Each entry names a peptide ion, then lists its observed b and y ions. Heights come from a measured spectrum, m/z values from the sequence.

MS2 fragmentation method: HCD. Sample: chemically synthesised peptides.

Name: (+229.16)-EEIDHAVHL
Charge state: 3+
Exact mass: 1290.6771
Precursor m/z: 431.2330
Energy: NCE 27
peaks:
[132.102]=35 (y1);
[269.161]=25 (y2);
[288.666]=31 (y5^2);
[346.180]=6 (y6^2);
[359.213]=12 (b1);
[368.229]=10 (y3);
[402.722]=32 (y7^2);
[427.216]=63 (b5^2);
[439.266]=27 (y4);
[462.735]=100 (b6^2);
[488.255]=49 (b2);
[512.269]=54 (b7^2);
[576.325]=13 (y5);
[580.799]=25 (b8^2);
[601.339]=24 (b3);
[691.352]=7 (y6);
[716.366]=58 (b4);
[1023.531]=18 (b7)

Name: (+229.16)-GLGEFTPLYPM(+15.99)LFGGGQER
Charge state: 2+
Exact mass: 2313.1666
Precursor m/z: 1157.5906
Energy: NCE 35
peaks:
[175.119]=28 (y1);
[287.192]=32 (b1);
[304.162]=3 (y2);
[400.276]=31 (b2);
[432.220]=3 (y3);
[457.297]=21 (b3);
[489.242]=4 (y4);
[546.263]=6 (y5);
[586.340]=78 (b4);
[603.284]=17 (y6);
[733.408]=65 (b5);
[750.353]=15 (y7);
[834.456]=100 (b6);
[863.437]=15 (y8);
[1010.472]=2 (y9);
[1107.525]=15 (y10);
[1207.656]=62 (b9);
[1270.589]=3 (y11);
[1304.709]=1 (b10);
[1383.673]=1 (y12);
[1480.725]=12 (y13);
[1564.828]=1 (b12);
[1581.773]=3 (y14)

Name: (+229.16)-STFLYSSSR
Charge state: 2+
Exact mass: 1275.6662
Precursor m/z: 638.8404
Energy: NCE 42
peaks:
[175.119]=89 (y1);
[262.151]=14 (y2);
[317.202]=36 (b1);
[349.183]=10 (y3);
[418.250]=42 (b2);
[436.215]=14 (y4);
[565.318]=100 (b3);
[599.278]=16 (y5);
[678.402]=75 (b4);
[712.362]=12 (y6);
[841.466]=17 (b5);
[859.431]=9 (y7);
[928.498]=6 (b6);
[960.479]=9 (y8);
[1015.530]=1 (b7);
[1102.562]=7 (b8)

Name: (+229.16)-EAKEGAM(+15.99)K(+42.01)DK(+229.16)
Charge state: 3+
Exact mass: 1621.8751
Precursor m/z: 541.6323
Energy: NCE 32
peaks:
[331.208]=19 (y3^2);
[344.197]=2 (b4^2);
[376.276]=50 (y1);
[404.725]=60 (y4^2);
[408.227]=10 (b6^2);
[440.244]=10 (y5^2);
[468.755]=7 (y6^2);
[481.744]=6 (b7^2);
[491.303]=100 (y2);
[533.276]=5 (y7^2);
[558.345]=12 (b3);
[566.797]=6 (b8^2);
[624.311]=3 (b9^2);
[661.408]=67 (y3);
[687.387]=13 (b4);
[744.409]=18 (b5);
[808.444]=14 (y4);
[815.446]=23 (b6);
[879.481]=2 (y5);
[936.502]=2 (y6);
[962.481]=7 (b7)